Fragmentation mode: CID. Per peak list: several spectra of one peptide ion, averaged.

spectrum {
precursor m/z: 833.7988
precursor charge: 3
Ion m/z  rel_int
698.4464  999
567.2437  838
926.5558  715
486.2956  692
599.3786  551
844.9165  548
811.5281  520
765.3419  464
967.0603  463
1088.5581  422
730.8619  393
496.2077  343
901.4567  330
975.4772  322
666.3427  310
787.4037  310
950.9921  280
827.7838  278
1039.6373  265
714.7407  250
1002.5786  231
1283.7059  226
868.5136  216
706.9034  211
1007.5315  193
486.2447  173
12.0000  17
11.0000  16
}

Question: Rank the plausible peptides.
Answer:
1. [+42.0106]-ASASHAPTPLLKDELDIVIPTIR | high

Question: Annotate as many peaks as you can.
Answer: 698.4464 (y6) | 567.2437 (b6) | 926.5558 (y8) | 486.2956 (y4) | 599.3786 (y5) | 844.9165 (b16^2+) | 811.5281 (y7) | 765.3419 (b8) | 967.0603 (y17^2+) | 1088.5581 (b11) | 730.8619 (b14^2+) | 496.2077 (b5) | 901.4567 (b17^2+) | 975.4772 (b10) | 666.3427 (b13^2+) | 787.4037 (b15^2+) | 950.9921 (b18^2+) | 827.7838 (parent-18^3+) | 1039.6373 (y9) | 1002.5786 (y18^2+) | 1283.7059 (y11) | 1007.5315 (b19^2+) | 486.2447 (int LKDE)